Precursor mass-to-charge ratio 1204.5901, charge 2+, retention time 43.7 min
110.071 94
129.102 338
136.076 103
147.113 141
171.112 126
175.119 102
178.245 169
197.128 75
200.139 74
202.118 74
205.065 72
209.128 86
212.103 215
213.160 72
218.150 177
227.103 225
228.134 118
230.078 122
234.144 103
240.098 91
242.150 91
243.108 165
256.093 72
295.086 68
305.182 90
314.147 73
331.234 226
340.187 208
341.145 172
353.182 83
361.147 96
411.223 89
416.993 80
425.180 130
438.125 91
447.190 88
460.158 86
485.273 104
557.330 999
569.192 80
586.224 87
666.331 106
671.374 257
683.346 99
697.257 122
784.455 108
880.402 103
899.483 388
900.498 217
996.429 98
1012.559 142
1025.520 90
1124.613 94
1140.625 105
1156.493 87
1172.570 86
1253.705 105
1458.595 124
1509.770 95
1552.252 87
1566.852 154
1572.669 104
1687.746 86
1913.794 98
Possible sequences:
#1 DNNQNQQGQQLQIDLNPEIAK | 0.99
Formula: C99H162N32O38 | Explained intensity: 48% | Bonds covered: 13 of 20 | Neutral mass: 2407.166 Da | Order taken from the database: D1-N2, N3-N5, G8-Q10, P17-E18
Matched peaks: 129.102 y1-H2O, 147.113 y1, 200.139 y2-H2O, 218.150 y2, 230.078 b2, 314.147 internal-QQG, 331.234 y3, 340.187 internal-PEI, 341.145 internal-NPE, 411.223 internal-PEIA, 557.330 y5, 569.192 b5-NH3, 586.224 b5, 671.374 y6, 697.257 b6-NH3, 784.455 y7, 899.483 y8, 1012.559 y9, 1140.625 y10, 1253.705 y11, 1566.852 y14

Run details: Taxonomy: Prevotella intermedia ATCC 25611 = DSM 20706. Conditions of this sample: strain: ATCC 25611; medium: brain-heart infusion and tryptic soy broth with hemin, vitamin K and cysteine; time: 24 h growth. Peptides were produced with trypsin as the protease. Mass spectrometer: Orbitrap Fusion Lumos.